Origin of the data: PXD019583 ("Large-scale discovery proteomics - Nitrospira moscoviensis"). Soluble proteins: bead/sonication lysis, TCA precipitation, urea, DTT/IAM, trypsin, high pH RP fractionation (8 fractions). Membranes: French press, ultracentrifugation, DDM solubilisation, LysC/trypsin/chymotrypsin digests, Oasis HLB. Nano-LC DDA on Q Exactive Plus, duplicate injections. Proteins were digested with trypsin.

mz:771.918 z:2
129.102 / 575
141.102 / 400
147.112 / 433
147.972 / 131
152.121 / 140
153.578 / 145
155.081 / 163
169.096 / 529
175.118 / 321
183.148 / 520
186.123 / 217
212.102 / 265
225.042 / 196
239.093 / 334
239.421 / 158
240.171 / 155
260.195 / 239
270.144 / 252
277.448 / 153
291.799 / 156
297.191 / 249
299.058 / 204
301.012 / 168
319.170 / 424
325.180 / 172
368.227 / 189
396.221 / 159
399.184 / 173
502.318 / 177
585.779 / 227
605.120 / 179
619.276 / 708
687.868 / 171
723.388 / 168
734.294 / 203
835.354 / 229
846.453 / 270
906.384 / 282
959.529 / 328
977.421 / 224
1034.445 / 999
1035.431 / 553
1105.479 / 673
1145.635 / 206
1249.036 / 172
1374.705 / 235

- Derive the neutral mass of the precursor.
  Neutral mass: 1541.821 Da; formula: (m/z − 1.00728) × 2.

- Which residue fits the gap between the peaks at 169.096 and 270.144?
  The step is 101.048; threonine (T) has residue mass 101.048 and matches it.

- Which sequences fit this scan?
  PATEGKLSQEELIK
Chance of being right: 0.99

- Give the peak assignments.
  129.102 is y1-H2O, 169.096 is b2, 147.112 is y1, 141.102 is a2, 959.529 is y8, 846.453 is y7, 270.144 is b3, 260.195 is y2, 585.779 is b11++, 502.318 is y4, 399.184 is b4, 687.868 is y12++, 723.388 is y13++